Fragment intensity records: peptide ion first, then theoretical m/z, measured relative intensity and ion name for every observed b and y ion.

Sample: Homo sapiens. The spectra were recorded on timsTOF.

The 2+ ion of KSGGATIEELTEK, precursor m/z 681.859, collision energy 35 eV
276.16, 52.1% <y2>
490.29, 100.0% <y4>
502.26, 77.3% <b6>
615.35, 62.2% <b7>
619.33, 42.0% <y5>
744.39, 38.6% <b8>
748.37, 61.3% <y6>
861.46, 42.0% <y7>
873.43, 23.5% <b9>
962.50, 8.4% <y8>
986.52, 32.8% <b10>
1090.56, 36.1% <y10>
1147.58, 7.6% <y11>
1216.61, 56.3% <b12>
1234.62, 58.0% <y12>

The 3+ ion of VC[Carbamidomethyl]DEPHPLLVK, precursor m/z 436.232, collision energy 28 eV
246.18, 23.7% <y2>
260.11, 50.8% <b2>
402.26, 70.4% <y7 2+>
472.35, 38.1% <y4>
524.30, 68.7% <y9 2+>
569.40, 28.0% <y5>
604.31, 100.0% <y10 2+>
706.46, 73.7% <y6>
738.29, 22.9% <b6>
803.51, 63.6% <y7>
932.56, 36.5% <y8>
1047.58, 60.2% <y9>

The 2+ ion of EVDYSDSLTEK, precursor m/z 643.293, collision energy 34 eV
229.12, 40.8% <b2>
344.15, 25.0% <b3>
377.20, 40.8% <y3>
577.32, 57.7% <y5>
692.35, 57.7% <y6>
779.38, 57.1% <y7>
942.44, 100.0% <y8>
1057.47, 37.7% <y9>
1156.54, 12.2% <y10>

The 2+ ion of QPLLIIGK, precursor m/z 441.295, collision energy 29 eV
204.13, 19.1% <y2>
317.22, 100.0% <y3>
430.30, 17.6% <y4>
543.39, 21.2% <y5>
565.37, 34.9% <b5>
656.47, 19.1% <y6>
735.48, 13.3% <b7>
753.52, 24.5% <y7>

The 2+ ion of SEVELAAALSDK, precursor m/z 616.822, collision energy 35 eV
217.08, 41.3% <b2>
316.15, 23.3% <b3>
349.17, 12.7% <y3>
445.19, 42.3% <b4>
462.26, 45.5% <y4>
533.29, 25.9% <y5>
604.33, 30.2% <y6>
629.31, 28.6% <b6>
675.37, 100.0% <y7>
788.45, 56.1% <y8>
917.49, 50.2% <y9>
1016.56, 18.0% <y10>